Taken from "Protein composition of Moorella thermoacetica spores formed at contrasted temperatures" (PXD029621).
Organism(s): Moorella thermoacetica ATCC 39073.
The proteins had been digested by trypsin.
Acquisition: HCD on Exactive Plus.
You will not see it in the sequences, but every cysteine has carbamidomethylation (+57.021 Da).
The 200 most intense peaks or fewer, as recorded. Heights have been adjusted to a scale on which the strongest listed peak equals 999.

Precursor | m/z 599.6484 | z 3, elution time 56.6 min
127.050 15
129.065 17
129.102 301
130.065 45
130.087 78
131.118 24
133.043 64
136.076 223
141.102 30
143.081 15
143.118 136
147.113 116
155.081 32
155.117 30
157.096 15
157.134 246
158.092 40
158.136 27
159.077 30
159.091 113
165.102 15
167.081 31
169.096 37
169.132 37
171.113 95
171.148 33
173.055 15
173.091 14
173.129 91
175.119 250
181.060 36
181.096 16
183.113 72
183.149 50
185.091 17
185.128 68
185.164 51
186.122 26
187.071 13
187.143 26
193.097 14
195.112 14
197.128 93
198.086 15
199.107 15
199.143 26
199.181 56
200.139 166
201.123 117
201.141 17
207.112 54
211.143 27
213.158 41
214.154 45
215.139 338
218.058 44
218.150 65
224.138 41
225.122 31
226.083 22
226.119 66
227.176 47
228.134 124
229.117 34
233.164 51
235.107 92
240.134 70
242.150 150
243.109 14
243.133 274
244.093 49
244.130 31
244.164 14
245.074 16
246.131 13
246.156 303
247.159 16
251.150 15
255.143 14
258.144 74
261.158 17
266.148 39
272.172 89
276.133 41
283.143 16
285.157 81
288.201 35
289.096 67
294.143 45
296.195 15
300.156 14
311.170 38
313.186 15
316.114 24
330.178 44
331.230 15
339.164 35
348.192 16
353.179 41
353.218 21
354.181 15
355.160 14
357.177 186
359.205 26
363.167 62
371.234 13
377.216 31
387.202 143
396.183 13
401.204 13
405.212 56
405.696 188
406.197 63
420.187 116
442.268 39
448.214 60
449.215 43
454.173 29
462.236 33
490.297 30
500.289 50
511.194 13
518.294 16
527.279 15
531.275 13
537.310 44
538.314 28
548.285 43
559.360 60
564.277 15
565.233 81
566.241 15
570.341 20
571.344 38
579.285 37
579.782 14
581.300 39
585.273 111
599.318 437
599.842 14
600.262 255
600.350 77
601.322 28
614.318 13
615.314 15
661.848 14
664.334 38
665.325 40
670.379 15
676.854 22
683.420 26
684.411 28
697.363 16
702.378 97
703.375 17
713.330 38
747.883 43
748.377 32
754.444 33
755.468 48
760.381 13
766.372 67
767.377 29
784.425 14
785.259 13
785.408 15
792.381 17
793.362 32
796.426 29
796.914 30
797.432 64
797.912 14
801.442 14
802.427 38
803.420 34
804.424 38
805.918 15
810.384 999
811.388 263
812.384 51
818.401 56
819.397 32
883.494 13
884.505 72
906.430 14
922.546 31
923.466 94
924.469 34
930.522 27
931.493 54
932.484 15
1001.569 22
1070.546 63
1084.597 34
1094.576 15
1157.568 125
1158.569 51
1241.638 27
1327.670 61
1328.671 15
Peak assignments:
* 175.119 = y1 +R
* 246.156 = y2 +A
* 181.096 = y3^2+ +D
* 448.214 = y4 +S
* 585.273 = y5 +H
* 713.330 = y6 +Q
* 810.384 = y7 +P
* 405.696 = y7^2+
* 923.466 = y8 +I
* 462.236 = y8^2+
* 1070.546 = y9 +F
* 1157.568 = y10 +S
* 579.285 = y10^2+
* 1327.670 = y12 +GL
* 664.334 = y12^2+
* 243.133 = b2 +LE
* 357.177 = b3 +N
* 527.279 = b5 +LG
* 1084.597 = b10
* 158.092 = y1-NH3
* 792.381 = y7-H2O
* 793.362 = y7-NH3
* 906.430 = y8-NH3
* 225.122 = b2-H2O
* 339.164 = b3-H2O
* 215.139 = a2
* 240.134 = int. GLS-H2O
* 258.144 = int. GLS
* 285.157 = int. NLG
* 330.178 = int. LSF-H2O
* 348.192 = int. LSF
* 405.212 = int. GLSF
* 565.233 = int. PQHSD
* 247.159 = y2 13C
* 406.197 = y7^2+ 13C
* 566.241 = int. PQHSD 13C
* 579.782 = y10^2+ 13C
* 811.388 = y7 13C
* 812.384 = y7 13C2
* 924.469 = y8 13C
* 1158.569 = y10 13C
* 1328.671 = y12 13C
Rank 1: LENLGLSFIPQHSDAR
Assignment confidence: almost certain, 99%
Modified residues: none
Formula: C79H125N23O25
Theoretical neutral mass: 1795.9217 Da
Mass error: +0.9 ppm
Matched intensity: 37%
Bonds covered: 14 of 15
Neutral mass: 1795.923 Da